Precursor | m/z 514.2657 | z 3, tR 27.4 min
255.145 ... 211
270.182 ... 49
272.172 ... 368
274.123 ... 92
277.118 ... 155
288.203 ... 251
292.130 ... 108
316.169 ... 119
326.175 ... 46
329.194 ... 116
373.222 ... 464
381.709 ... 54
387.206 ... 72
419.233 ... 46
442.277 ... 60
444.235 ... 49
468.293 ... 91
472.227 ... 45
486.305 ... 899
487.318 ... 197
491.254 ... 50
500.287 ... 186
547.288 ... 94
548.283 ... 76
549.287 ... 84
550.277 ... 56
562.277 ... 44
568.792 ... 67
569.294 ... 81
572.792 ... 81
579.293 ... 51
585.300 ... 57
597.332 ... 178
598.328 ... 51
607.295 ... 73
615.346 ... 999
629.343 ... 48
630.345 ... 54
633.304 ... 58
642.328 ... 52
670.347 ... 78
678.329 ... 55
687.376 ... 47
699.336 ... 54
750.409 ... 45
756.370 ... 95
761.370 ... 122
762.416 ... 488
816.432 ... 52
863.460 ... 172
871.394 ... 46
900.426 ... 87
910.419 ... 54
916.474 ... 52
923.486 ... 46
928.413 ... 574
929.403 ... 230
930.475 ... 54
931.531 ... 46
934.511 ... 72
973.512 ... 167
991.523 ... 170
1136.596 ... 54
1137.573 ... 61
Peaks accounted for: 255.145 -> y2-17 | 272.172 -> y2 | 274.123 -> internal-MAA | 277.118 -> internal-FE | 292.130 -> internal-AYG | 316.169 -> b3 | 373.222 -> y3 | 381.709 -> y6^2 | 387.206 -> b4 | 468.293 -> y4-18 | 486.305 -> y4 | 491.254 -> internal-TFEL | 550.277 -> b5 | 568.792 -> y10-18^2 | 569.294 -> y10-18^2 M+1 | 579.293 -> a6 | 597.332 -> y5-18 | 598.328 -> y5-17 | 607.295 -> b6 | 615.346 -> y5 | 678.329 -> b7 | 761.370 -> b8-18 | 762.416 -> y6 | 863.460 -> y7 | 934.511 -> y8 | 973.512 -> y9-18 | 991.523 -> y9 | 1137.573 -> y10-17
Shortlist:
1. LMAAYGATFELTPR 99%
PTMs: none
Formula: C70H109N17O20S
Monoisotopic mass: 1539.7755 Da
Precursor error: -0.2 ppm
Matched intensity: 63%
Neutral mass: 1539.775 Da
Residues whose order the peaks leave open: L1-A3, P13-R14

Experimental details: The sample material stems from Myxococcus xanthus. Sample details: material: cells; treatment: biotin 100 µM and cephalexin 35 µg/ml; time: 4 h; medium: 1% CTT liquid medium; extract: streptavidin enrichment of biotinylated proteins, on-bead tryptic digest. Enzyme: trypsin. MS2 spectra: HCD, acquired on Orbitrap Exploris 480.